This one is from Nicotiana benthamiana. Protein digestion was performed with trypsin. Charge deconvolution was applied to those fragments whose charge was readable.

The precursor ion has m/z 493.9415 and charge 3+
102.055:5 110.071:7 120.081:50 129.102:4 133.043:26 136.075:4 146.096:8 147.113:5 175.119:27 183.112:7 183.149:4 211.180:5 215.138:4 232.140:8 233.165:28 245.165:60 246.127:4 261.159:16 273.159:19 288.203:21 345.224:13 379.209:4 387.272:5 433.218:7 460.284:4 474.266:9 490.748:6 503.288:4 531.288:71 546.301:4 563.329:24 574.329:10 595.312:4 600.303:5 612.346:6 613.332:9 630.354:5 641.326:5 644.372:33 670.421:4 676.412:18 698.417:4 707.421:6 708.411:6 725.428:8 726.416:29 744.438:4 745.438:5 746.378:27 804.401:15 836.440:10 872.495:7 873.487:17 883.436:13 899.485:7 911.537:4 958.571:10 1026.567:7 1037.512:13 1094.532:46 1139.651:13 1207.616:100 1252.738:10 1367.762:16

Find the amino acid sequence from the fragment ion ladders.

The precursor is at m/z 493.9415, its charge is 3+, and its neutral mass is 1478.803 Da.

Reading the y ions from the C-terminus, with water plus a proton (19.018) as the start:
y1 175.119: +156.101 = R
y2 232.140: +57.021 = G
y3 345.224: +113.084 = L/I
y4 474.266: +129.042 = E
y5 531.288: +57.022 = G
y6 644.372: +113.084 = L/I
y7 804.401: +160.029 = C(+57.02)
Delta mass, final y ion to intact peptide (MH+): 675.41 = an open gap

b series, N-terminal end first, starting from the mass of a proton (1.007):
b(n) 379.209: +378.202 = an open gap
b(n) 563.329: +184.120 = a gap that could be A + L/I
b(n) 676.412: +113.083 = L/I
b(n) 836.440: +160.028 = C(+57.02)

Together the steps give [378.202][184.120]LC[Carbamidomethyl]LGELGR, with each open stretch written as its mass. Mass does not tell L from I, so L stands for either.

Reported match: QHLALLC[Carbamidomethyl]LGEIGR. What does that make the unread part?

378.202: QHL, 378.202 by calculation
184.120: AL, 184.121 by calculation
The peptide's calculated mass is 1478.803 Da.

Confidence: 99%
Identified fragments:
y5: 531.288
y6: 644.372
y1: 175.119
immonium C(cam): 133.043
b5: 563.329
b5-18^2: 273.159
b6: 676.412
y7: 804.401
y3: 345.224
b7: 836.440
y4: 474.266
y2: 232.140
immonium H: 110.071
b4-17: 433.218
immonium E: 102.055
b5-17: 546.301
b3: 379.209